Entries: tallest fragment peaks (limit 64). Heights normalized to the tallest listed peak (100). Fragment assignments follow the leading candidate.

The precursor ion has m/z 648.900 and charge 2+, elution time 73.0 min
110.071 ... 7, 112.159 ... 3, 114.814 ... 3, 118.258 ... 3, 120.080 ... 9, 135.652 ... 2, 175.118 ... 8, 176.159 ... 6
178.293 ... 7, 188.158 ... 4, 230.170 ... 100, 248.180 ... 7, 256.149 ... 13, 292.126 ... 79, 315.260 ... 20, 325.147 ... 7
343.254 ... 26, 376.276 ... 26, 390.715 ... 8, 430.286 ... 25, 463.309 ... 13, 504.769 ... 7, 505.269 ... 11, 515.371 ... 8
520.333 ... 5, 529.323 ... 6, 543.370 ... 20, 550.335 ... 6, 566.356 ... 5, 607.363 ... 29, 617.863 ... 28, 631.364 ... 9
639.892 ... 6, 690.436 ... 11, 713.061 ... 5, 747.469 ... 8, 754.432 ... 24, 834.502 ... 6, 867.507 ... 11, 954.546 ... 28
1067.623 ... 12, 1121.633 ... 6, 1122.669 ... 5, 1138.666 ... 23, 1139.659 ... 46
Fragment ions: 120.080: Imm-F; 230.170: whole tag; 315.260: a1; 343.254: b1; 376.276: y1; 430.286: b2; 463.309: y2; 515.371: a3; 543.370: b3; 550.335: y3; 607.363: y4; 639.892: prec-H2O^2+; 690.436: b4; 747.469: b5; 754.432: y5; 834.502: b6; 867.507: y6; 954.546: y7
Top hit: (+229.16)-LSLFGSSK(+229.16), 0.99
Modified residues: a TMT 6/10/11-plex tag on the N-terminus and a TMT 6/10/11-plex tag on K8
Formula: C54[13C]8H103N11[15N]2O16
Bond coverage: 7 of 7
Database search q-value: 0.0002
Precursor neutral mass: 1295.785 Da
Residues the ladder does not order: none

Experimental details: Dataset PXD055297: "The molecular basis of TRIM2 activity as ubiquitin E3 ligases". The study covers Homo sapiens and Mus musculus. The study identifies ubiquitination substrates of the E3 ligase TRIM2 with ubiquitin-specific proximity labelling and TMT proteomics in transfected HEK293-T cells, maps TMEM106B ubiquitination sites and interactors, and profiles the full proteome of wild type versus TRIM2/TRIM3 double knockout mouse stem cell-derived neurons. Recorded for this sample: method: TMT isobaric labelling, high pH reversed-phase fractionation, nanoLC-MS/MS DDA; fraction: fraction 7. The enzyme used for digestion was trypsin. Fragmented by HCD.